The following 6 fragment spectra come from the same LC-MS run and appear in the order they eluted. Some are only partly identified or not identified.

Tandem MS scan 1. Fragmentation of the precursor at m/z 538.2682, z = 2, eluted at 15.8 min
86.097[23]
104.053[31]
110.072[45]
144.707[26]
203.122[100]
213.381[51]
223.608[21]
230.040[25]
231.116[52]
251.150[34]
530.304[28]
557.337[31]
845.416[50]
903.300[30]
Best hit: MVNSNGGQIR (0.60) / something unlisted (0.40)
Assigned peaks:
- 86.097: imm. L/I
- 104.053: imm. M
- 203.122: a2
- 231.116: b2
- 530.304: y5
- 845.416: y8

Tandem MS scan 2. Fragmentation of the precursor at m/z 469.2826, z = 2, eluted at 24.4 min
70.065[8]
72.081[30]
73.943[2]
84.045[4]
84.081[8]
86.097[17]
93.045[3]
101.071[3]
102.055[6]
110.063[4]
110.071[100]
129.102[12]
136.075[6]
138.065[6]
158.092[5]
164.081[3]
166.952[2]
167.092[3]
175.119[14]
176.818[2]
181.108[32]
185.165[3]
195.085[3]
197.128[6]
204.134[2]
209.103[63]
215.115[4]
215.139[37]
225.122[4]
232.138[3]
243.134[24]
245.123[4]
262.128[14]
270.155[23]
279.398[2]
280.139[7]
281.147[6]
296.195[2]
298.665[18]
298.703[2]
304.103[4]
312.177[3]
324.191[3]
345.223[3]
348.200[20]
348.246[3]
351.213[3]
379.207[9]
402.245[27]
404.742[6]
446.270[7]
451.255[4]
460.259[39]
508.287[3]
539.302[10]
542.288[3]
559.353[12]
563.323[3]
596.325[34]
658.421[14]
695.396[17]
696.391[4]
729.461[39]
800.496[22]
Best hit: HAAVLALSR (0.99)
Assigned peaks:
- 72.081: imm. V
- 86.097: imm. L/I
- 110.071: imm. H
- 158.092: y1-NH3
- 175.119: y1
- 181.108: a2
- 209.103: b2
- 245.123: y2-NH3
- 262.128: b3-H2O
- 280.139: b3
- 351.213: a4
- 379.207: b4
- 446.270: y4
- 559.353: y5
- 563.323: b6
- 658.421: y6
- 729.461: y7
- 800.496: y8
Probably co-isolated: ELVGHGLGR [z=2] - y2 232.138, b2 243.134, y3 345.223, y4 402.245, y5 539.302, y6 596.325, y7 695.396

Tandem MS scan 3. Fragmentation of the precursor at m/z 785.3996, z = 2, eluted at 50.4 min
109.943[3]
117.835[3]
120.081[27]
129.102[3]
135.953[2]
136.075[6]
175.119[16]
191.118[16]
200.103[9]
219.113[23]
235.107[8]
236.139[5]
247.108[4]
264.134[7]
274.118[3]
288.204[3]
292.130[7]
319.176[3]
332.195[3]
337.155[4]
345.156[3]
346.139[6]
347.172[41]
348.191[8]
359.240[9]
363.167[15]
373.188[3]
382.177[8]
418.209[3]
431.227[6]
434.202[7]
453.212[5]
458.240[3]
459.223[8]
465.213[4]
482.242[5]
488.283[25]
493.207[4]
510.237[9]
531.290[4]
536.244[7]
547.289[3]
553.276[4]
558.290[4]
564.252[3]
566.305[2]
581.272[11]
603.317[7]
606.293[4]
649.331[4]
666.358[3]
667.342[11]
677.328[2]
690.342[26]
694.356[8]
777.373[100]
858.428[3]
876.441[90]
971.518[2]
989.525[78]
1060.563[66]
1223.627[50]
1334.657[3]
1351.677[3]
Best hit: FAQYALVSSDEAIR (0.99)
Assigned peaks:
- 120.081: imm. F
- 136.075: imm. Y
- 175.119: y1
- 191.118: a2
- 200.103: int(AQ)
- 219.113: b2
- 235.107: int(YA)
- 264.134: int(QY-CO)
- 288.204: y2
- 292.130: int(QY)
- 319.176: a3
- 347.172: b3
- 348.191: int(YAL)
- 359.240: y3
- 363.167: int(AQY)
- 434.202: int(AQYA)
- 482.242: a4
- 488.283: y4
- 493.207: b4-NH3
- 510.237: b4
- 553.276: a5
- 581.272: b5
- 666.358: a6
- 667.342: y12-H2O^2
- 677.328: b6-NH3
- 690.342: y6
- 694.356: b6
- 777.373: y7
- 858.428: y8-H2O
- 876.441: y8
- 971.518: y9-H2O
- 989.525: y9
- 1060.563: y10
- 1223.627: y11
- 1334.657: y12-NH3
- 1351.677: y12

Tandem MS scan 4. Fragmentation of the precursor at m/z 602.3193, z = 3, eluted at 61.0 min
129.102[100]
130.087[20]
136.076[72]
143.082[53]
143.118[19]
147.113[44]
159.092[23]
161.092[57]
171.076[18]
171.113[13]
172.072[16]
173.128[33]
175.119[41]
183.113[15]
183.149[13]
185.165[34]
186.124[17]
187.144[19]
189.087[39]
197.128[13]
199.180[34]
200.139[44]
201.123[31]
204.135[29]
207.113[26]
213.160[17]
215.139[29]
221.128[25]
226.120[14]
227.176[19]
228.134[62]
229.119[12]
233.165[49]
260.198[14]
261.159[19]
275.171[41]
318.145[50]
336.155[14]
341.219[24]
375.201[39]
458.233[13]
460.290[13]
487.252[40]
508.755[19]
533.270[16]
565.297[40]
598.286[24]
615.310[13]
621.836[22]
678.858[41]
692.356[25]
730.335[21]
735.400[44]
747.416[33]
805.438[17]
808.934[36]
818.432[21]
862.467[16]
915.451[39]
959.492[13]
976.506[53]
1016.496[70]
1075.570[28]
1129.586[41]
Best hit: STFLNILTGKDQPDAGK (0.99)
Assigned peaks:
- 129.102: y1-H2O
- 130.087: y1-NH3
- 147.113: y1
- 161.092: a2
- 171.076: b2-H2O
- 186.124: y2-H2O
- 189.087: b2
- 204.135: y2
- 275.171: y3
- 318.145: b3-H2O
- 336.155: b3
- 341.219: int(LNI)
- 375.201: int(FLN)
- 458.233: y9^2
- 487.252: y5
- 508.755: y10^2
- 565.297: y11^2
- 598.286: y6-NH3
- 615.310: y6
- 621.836: y12^2
- 678.858: y13^2
- 730.335: y7
- 735.400: y14^2
- 808.934: y15^2
- 915.451: y9
- 1016.496: y10
- 1129.586: y11

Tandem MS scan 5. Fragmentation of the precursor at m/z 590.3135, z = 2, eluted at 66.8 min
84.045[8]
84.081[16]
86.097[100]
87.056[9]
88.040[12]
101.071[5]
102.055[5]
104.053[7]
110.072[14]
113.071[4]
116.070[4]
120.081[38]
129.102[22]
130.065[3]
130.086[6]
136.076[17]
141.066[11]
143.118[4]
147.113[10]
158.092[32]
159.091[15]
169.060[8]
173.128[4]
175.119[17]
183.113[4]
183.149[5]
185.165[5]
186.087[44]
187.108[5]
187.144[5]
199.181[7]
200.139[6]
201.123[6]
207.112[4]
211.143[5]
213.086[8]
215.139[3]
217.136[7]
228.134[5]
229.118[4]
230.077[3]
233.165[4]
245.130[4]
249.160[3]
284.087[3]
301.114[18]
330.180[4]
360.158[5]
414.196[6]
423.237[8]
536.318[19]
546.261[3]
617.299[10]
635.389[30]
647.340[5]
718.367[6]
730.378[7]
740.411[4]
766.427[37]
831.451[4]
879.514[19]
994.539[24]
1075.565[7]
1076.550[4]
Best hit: NADLMVIFTR (0.99)
Assigned peaks:
- 86.097: imm. L/I
- 87.056: a1
- 88.040: imm. D
- 104.053: imm. M
- 120.081: imm. F
- 158.092: a2
- 169.060: b2-NH3
- 175.119: y1
- 186.087: b2
- 201.123: int(DL-CO)
- 217.136: int(LM-CO)
- 229.118: int(DL)
- 245.130: int(LM)
- 284.087: b3-NH3
- 301.114: b3
- 360.158: int(DLM)
- 414.196: b4
- 423.237: y3
- 536.318: y4
- 635.389: y5
- 766.427: y6
- 879.514: y7
- 994.539: y8

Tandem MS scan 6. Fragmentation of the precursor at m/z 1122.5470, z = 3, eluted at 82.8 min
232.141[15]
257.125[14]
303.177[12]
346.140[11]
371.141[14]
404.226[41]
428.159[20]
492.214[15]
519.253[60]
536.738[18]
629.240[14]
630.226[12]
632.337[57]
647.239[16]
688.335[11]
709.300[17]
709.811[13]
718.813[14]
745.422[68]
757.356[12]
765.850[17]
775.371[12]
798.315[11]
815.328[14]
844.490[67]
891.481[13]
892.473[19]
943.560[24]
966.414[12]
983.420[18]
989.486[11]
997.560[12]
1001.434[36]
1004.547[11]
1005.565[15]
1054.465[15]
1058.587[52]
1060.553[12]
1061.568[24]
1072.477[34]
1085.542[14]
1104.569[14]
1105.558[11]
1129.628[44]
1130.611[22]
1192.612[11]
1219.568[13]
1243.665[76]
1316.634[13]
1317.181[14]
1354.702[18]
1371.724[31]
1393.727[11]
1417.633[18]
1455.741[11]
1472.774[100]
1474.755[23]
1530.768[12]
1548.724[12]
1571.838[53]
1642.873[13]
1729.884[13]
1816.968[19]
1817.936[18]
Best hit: QQMGSDPASVAFDTLSSAVTQNADVVIIDTAGR as its M+1 isotope (0.90)
Assigned peaks:
- 232.141: y2
- 257.125: b2
- 303.177: y3
- 371.141: b3-NH3
- 404.226: y4
- 428.159: b4-NH3
- 519.253: y5
- 629.240: b6-H2O
- 630.226: b6-NH3
- 632.337: y6
- 647.239: b6
- 745.422: y7
- 798.315: b8-NH3
- 815.328: b8
- 844.490: y8
- 943.560: y9
- 983.420: b10-H2O
- 1001.434: b10
- 1054.465: b11-H2O
- 1058.587: y10
- 1072.477: b11
- 1129.628: y11
- 1243.665: y12
- 1354.702: y13-NH3
- 1371.724: y13
- 1455.741: y14-NH3
- 1472.774: y14
- 1571.838: y15
- 1642.873: y16

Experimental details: The sample derives from Maribacter sp. MAR_2009_72. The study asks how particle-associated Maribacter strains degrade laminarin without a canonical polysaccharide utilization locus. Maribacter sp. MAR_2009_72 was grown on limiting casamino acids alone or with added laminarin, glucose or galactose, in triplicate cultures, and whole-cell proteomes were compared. The sample: strain: MAR_2009_72 (DSM 29384); material: cells; medium: HaHa_100V with 0.3 g/L casamino acids; treatment: galactose; dose: 2 g/L; time: harvest at OD600 0.25. Enzymatic digestion was performed using trypsin. For these measurements the instrument was Q Exactive HF and fragmentation was done by HCD.